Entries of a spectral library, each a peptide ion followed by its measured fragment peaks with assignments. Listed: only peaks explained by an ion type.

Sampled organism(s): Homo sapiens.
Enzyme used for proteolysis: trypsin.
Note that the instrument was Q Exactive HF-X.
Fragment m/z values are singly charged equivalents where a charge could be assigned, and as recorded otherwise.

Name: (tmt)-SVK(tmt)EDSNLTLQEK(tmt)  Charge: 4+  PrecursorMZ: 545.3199
230.17,100 cleaved tag
376.28,30 y1
505.32,16 y2
615.37,6 y3-H2O
616.35,9 y3-NH3
633.38,15 y3
746.46,5 y4
773.53,9 b3
902.57,6 b4
1017.60,28 b5
1086.62,6 b6-H2O
1104.63,13 b6
1190.68,17 a7
1200.66,5 b7-H2O
1218.68,58 b7
1303.77,11 a8
1331.76,11 b8
1414.80,17 b9-H2O
1432.81,5 b9
P(correct): 99%

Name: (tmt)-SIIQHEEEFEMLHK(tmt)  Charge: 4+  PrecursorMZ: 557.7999
101.07,8 Q immonium
102.06,12 E immonium
104.05,9 M immonium
110.07,100 H immonium
120.08,19 F immonium
230.17,47 cleaved tag
231.10,3 int. EE-CO
241.08,5 int. EE-H2O
249.10,5 int. HE-H2O
259.09,8 int. EE
267.11,5 int. HE
277.12,11 int. EF
317.20,19 b1
370.13,4 int. EEE-H2O
376.28,69 y1
388.14,3 int. EEE
388.15,3 int. EEF-H2O
402.29,11 a2
406.16,3 int. EEF
430.29,45 b2
513.34,95 y2
515.38,5 a3
525.20,3 int. HEEE
543.37,32 b3
626.42,19 y3
643.44,5 a4
671.43,41 b4
757.46,5 y4
780.50,4 a5
791.46,3 b5-NH3
808.49,20 b5
886.51,3 y5
909.54,6 a6
920.51,3 b6-NH3
937.53,27 b6
1049.55,5 b7-NH3
1066.58,30 b7
1167.62,8 a8
1178.59,6 b8-NH3
1195.62,48 b8
1314.69,6 a9
1342.69,12 b9
1453.72,5 b10-H2O
1471.73,10 b10
P(correct): 99%

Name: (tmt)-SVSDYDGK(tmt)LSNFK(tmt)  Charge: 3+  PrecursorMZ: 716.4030
136.08,13 Y immonium
230.17,100 cleaved tag
289.21,8 a1
317.20,25 b1
376.28,24 y1
388.28,8 a2
416.27,11 b2
503.30,6 b3
523.35,8 y2
618.33,35 b4
637.39,8 y3
724.42,13 y4
781.40,7 b5
837.51,8 y5
896.42,38 b6
1194.77,3 y6
1251.79,87 y7
1366.82,10 y8
1624.86,4 b11
1731.94,5 y11
2147.20,71 precursor
P(correct): 99%